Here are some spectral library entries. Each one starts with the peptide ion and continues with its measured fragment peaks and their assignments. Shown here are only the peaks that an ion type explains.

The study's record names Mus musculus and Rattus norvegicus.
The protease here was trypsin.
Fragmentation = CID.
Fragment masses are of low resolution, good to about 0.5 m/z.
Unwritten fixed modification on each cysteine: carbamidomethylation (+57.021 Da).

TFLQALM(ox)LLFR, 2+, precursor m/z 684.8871
```
221.07 <15> = a2
249.03 <14> = b2
322.12 <54> = y2
362.08 <9> = b3
435.21 <23> = y3
490.32 <6> = b4
543.27 <34> = b5-H2O
548.34 <32> = y4
560.83 <67> = y9++
656.36 <12> = b6-H2O
695.37 <42> = y5
808.43 <77> = y6
821.51 <8> = b7
879.48 <100> = y7
916.49 <7> = b8-H2O
934.50 <17> = b8
1007.54 <75> = y8
1029.56 <10> = b9-H2O
1047.48 <42> = b9
1120.60 <30> = y9
1194.67 <14> = b10
```
Certainty: secure, 99%